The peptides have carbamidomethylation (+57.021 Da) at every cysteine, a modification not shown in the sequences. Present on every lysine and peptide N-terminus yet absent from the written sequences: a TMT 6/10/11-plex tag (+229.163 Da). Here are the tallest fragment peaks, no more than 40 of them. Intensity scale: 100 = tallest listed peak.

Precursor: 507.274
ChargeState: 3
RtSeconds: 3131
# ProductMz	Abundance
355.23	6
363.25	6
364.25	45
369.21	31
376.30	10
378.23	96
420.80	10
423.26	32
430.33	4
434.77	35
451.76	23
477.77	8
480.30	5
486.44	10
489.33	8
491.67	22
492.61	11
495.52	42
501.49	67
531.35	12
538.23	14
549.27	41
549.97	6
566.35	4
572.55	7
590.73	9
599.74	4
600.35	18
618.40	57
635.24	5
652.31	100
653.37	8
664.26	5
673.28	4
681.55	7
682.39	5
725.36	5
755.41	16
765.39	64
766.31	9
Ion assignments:
ion	m/z
y(3)	423.26
y(4)	538.23
y(5)	652.31
y(6)	765.39
y(7)++	451.76
y(8)++	495.52
y(9)+++	364.25
b(2)	430.33
b(3)	531.35
b(4)	618.40
b(5)	755.41
b(5)++	378.23
b(6)++	434.77
b(7)++	491.67
b(8)++	549.27
b(9)++	599.74
b(10)++	673.28
y(5)-NH3	635.24
y(8)-H2O++	486.44
p-H2O+++	501.49
y(5) isotope	653.37
y(6) isotope	766.31
Putative peptide: SLTSHLNDTFR (0.99)
PTMs: only the fixed ones
Formula: C63[13C]4H107N18[15N]O21
Source protein: Protein RRP5 homolog (PDCD11, Q14690)
Neutral mass: 1518.800 Da

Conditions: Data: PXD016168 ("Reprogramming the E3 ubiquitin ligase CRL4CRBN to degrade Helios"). Source species: Homo sapiens. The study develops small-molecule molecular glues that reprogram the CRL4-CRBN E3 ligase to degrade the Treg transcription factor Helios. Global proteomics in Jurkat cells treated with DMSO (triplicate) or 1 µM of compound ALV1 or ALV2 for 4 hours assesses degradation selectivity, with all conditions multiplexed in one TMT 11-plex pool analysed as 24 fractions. Sample details: run type: fraction series; strain: Jurkat; material: cells; health: T-cell acute lymphoblastic leukemia cell line; time: 4 hours; tmt channels: vehicle (DMSO) x3, ALV1 1 µM, ALV2 1 µM; fraction: 7. Digestion: trypsin. Which instrument and fragmentation? Orbitrap Fusion Lumos and CID. Fragment masses are of low resolution, good to about 0.5 m/z.